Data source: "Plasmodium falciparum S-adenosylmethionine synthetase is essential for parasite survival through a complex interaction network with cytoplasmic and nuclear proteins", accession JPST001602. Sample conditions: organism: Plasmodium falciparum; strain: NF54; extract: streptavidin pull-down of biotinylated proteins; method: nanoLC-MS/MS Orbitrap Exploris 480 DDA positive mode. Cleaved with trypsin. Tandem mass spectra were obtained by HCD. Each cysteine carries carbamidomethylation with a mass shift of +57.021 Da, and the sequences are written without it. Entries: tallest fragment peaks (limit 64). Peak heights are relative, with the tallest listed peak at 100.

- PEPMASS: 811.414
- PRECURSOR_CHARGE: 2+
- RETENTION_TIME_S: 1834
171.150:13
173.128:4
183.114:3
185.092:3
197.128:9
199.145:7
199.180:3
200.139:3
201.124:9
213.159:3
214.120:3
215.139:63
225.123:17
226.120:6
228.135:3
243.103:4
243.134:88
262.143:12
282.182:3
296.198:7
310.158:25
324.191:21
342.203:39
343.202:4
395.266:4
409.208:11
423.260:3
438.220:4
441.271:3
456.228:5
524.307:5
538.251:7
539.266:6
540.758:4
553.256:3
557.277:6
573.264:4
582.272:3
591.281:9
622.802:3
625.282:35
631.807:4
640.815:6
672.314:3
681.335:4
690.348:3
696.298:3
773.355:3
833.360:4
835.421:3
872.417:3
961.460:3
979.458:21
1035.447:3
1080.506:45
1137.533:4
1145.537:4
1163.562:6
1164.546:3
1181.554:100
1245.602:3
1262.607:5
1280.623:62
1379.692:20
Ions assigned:
  262.143 y2 +DK
  409.208 y3 +F
  538.251 y4 +E
  625.282 y5 +S
  979.458 y6 +K[+226.0776]
  1080.506 y7 +T
  540.758 y7++
  1181.554 y8 +T
  591.281 y8++
  1280.623 y9 +V
  640.815 y9++
  1379.692 y10 +V
  690.348 y10++
  243.134 b2 +EL
  342.203 b3 +V
  441.271 b4 +V
  582.272 y8-H2O++
  1262.607 y9-H2O
  631.807 y9-H2O++
  225.123 b2-H2O
  324.191 b3-H2O
  423.260 b4-H2O
  524.307 b5-H2O
  215.139 a2
  171.150 internal VV-CO
  173.128 internal VT-CO
  183.114 internal VT-H2O
  199.145 internal VV
  201.124 internal VT
  213.159 internal LV
  438.220 internal TK[+226.0776]-H2O
  456.228 internal TK[+226.0776]
  539.266 internal TTK[+226.0776]-H2O
  557.277 internal TTK[+226.0776]
Proposed peptides:
1. ELVVTTK[+226.0776]SEFDK (90%)
PTMs: biotinylation on K7 | Elemental formula: C72H116N16O24S | Share of listed intensity explained: 83% | Bond coverage: 9 of 11